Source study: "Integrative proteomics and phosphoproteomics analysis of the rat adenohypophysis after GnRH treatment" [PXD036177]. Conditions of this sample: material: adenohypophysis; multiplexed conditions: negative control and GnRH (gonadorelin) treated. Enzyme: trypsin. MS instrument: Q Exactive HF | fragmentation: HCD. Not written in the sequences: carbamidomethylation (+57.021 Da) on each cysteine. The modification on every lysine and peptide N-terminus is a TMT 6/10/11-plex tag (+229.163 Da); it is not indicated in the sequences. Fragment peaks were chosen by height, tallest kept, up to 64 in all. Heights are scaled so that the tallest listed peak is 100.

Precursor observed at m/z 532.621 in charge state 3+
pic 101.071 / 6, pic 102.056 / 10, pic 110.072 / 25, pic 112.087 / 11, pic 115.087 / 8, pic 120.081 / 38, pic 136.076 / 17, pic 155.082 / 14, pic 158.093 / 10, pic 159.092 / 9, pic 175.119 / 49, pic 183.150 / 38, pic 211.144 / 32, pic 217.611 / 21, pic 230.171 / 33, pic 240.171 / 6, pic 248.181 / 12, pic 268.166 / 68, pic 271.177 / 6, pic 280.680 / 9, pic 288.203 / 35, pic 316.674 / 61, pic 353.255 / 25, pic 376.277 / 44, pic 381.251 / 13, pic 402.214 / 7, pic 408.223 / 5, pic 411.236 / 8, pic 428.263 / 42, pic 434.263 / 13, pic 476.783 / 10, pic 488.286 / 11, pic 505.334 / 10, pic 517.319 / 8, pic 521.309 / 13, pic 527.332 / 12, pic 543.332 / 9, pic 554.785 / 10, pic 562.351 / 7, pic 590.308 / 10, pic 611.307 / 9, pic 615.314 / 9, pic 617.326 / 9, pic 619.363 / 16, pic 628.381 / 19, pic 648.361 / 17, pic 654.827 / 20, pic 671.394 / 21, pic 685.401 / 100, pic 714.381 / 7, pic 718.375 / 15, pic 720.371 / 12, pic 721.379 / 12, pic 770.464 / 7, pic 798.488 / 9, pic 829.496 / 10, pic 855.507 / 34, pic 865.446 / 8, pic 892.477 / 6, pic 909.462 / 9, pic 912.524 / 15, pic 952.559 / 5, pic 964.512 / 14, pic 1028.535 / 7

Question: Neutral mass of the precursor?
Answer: 1594.841 Da = 3 × (m/z − 1.00728).

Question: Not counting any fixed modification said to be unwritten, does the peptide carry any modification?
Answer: Modifications to report: none.

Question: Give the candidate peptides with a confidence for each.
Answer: RMDVFTEAELR
Confidence in the match: very strong
Could also be: none

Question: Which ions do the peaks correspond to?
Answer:
ion	m/z
b3²⁺	316.674
y1	175.119
imm F	120.081
y2	288.203
tag ion	230.171
b9²⁺	654.827
y6	718.375
y8	964.512
y4	488.286
imm R-NH3	112.087
y1-NH3	158.093
imm E	102.056
b7²⁺	554.785
b8²⁺	590.308
b3-NH3	615.314
y5	617.326
y7	865.446
b2	517.319
b4-NH3	714.381
y2-NH3	271.177

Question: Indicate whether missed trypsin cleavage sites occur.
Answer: After R1; 1 in total.